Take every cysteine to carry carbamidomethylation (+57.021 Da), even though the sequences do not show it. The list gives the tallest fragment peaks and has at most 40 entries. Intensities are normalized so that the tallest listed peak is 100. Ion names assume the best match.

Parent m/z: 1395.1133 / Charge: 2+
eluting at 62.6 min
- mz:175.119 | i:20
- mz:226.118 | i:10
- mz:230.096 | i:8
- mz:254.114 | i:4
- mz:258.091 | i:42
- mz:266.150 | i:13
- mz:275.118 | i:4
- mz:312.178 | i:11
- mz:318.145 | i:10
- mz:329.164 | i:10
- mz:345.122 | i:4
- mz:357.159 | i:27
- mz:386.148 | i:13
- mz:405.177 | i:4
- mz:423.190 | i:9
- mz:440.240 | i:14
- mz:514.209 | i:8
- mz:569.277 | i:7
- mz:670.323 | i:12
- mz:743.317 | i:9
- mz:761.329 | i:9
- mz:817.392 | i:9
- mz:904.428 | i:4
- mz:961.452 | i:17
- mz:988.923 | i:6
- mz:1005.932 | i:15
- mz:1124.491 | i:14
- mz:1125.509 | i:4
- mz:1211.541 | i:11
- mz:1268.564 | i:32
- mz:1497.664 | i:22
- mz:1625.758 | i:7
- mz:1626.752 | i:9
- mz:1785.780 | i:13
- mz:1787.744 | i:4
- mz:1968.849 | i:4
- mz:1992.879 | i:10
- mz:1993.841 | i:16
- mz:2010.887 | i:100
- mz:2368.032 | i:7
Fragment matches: 175.119 (y1), 226.118 (internal PQ), 230.096 (internal PC-CO), 258.091 (internal PC), 312.178 (y2), 318.145 (b3-H2O), 345.122 (internal SPC), 357.159 (internal PCV), 386.148 (internal PQC), 405.177 (b4-H2O), 423.190 (b4), 440.240 (y3), 514.209 (internal PQCQ), 569.277 (y4), 670.323 (y5), 743.317 (internal PQCQTQ), 761.329 (b7-H2O), 817.392 (y6), 904.428 (y7), 961.452 (y8), 1005.932 (y17^2+), 1124.491 (y9), 1211.541 (y10), 1268.564 (y11), 1497.664 (y13), 1625.758 (y14), 1626.752 (y14 13C), 1785.780 (y15), 1992.879 (y17-H2O), 1993.841 (y17-NH3), 2010.887 (y17)
Putative IDs:
1) TSFSPCVPQCQTQGSYGSFTEQHR (near certain, 99%)
Mods: only the fixed ones
Precursor mass error: +5.4 ppm
From protein: Keratinocyte proline-rich protein (KPRP, Q5T749)
Residues: 225-248
Precursor neutral mass: 2788.212 Da
Order not fixed by the main ion series: T1-S4, P5-V7, P8-Q9, T12-Q13

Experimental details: The sample was obtained from Homo sapiens. Reversibly oxidized thiols biotinylated and enriched, digested, analysed by LC-MS/MS on a Q Exactive. Sample details: strain: A431; material: epidermoid carcinoma cells. Protease for the digest: trypsin. Ion dissociation was performed by HCD.